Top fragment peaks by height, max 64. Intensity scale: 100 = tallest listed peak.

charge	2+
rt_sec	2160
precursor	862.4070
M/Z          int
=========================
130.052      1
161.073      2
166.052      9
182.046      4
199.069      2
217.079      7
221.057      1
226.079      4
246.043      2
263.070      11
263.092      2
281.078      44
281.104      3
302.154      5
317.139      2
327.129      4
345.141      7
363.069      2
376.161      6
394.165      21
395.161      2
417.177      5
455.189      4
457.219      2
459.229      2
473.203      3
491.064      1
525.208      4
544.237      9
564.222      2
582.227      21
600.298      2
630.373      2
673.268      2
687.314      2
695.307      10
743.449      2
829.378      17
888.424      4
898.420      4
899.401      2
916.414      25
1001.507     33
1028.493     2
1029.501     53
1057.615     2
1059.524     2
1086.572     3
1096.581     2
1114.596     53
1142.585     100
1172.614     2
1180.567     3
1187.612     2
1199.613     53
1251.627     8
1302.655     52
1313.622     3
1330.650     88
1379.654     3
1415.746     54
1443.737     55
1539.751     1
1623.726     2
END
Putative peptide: (ac)-SNTQAERSIIGMIDM(ox) (99%)
PTMs: acetylation on the N-terminus and oxidation on M15
Formula: C69H118N20O27S2
Theoretical neutral mass: 1722.7917 Da
Backbone bonds with an ion: 13 of 14
Peak labels: 130.05: b1; 166.05: y1; 226.08: b2-H2O; 263.07: y2-H2O; 281.08: y2; 302.15: internal-IGM; 327.13: b3-H2O; 345.14: b3; 394.17: y3; 455.19: b4-H2O; 473.20: b4; 525.21: y4; 544.24: b5; 564.22: y5-H2O; 582.23: y5; 600.30: b11^2+; 673.27: b6; 695.31: y6; 829.38: b7; 888.42: a8; 899.40: b8-NH3; 916.41: b8; 1001.51: a9; 1029.50: b9; 1142.59: b10; 1180.57: y10; 1187.61: y11-CH4SO; 1199.61: b11; 1251.63: y11; 1302.66: a12; 1313.62: b12-NH3; 1330.65: b12; 1379.65: y12; 1443.74: b13

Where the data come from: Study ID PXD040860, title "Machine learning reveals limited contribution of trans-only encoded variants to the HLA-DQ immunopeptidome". The origin of the sample is Homo sapiens. There was no protease digestion in this experiment. Source instrument: TripleTOF 5600.